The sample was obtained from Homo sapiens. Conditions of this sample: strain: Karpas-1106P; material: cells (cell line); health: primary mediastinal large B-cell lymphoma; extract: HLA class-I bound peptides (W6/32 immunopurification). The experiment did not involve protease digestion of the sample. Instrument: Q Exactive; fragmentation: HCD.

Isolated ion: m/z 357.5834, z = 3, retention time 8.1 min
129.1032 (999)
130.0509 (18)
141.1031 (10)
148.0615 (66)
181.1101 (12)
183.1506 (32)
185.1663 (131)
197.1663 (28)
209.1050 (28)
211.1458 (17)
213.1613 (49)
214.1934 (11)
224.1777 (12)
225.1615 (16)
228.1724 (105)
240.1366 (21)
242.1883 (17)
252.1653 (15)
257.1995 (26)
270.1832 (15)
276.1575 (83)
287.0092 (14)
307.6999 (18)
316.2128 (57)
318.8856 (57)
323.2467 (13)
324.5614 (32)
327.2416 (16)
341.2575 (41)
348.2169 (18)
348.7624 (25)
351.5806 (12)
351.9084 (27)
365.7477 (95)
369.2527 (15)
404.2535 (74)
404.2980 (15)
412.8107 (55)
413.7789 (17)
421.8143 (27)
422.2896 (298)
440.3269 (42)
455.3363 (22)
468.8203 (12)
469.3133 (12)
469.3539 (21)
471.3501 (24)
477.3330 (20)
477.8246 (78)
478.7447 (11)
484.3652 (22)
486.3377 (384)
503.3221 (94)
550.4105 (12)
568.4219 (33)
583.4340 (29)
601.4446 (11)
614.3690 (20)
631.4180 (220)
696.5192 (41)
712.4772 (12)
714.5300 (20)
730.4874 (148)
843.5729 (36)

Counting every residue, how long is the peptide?
9 residues long.

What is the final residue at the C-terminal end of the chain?
E (glutamate).

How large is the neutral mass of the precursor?
Evaluating 3 × (m/z − 1.00728) gives 1069.728 Da.

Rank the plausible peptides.
VKIVKVKKE (0.99)

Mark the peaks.
y1-H2O = 130.0509 | y1 = 148.0615 | internal IV-CO = 185.1663 | b2-NH3 = 211.1458 | internal IV = 213.1613 | internal KI-CO = 214.1934 | b2 = 228.1724 | internal KI = 242.1883 | y4 2+ = 252.1653 | internal KK = 257.1995 | y2 = 276.1575 | y5-NH3 2+ = 307.6999 | y5 2+ = 316.2128 | b3-H2O = 323.2467 | y8 3+ = 324.5614 | internal VKV = 327.2416 | b3 = 341.2575 | prec-H2O 3+ = 351.5806 | prec-NH3 3+ = 351.9084 | y6 2+ = 365.7477 | y3 = 404.2535 | y7-NH3 2+ = 413.7789 | y7 2+ = 422.2896 | b4 = 440.3269 | internal VKVK = 455.3363 | internal KIVK = 469.3539 | y8-H2O 2+ = 477.3330 | y8-NH3 2+ = 477.8246 | internal KVKK = 484.3652 | y8 2+ = 486.3377 | y4 = 503.3221 | b5-H2O = 550.4105 | b5 = 568.4219 | y5 = 631.4180 | y6-H2O = 712.4772 | y6 = 730.4874 | y7 = 843.5729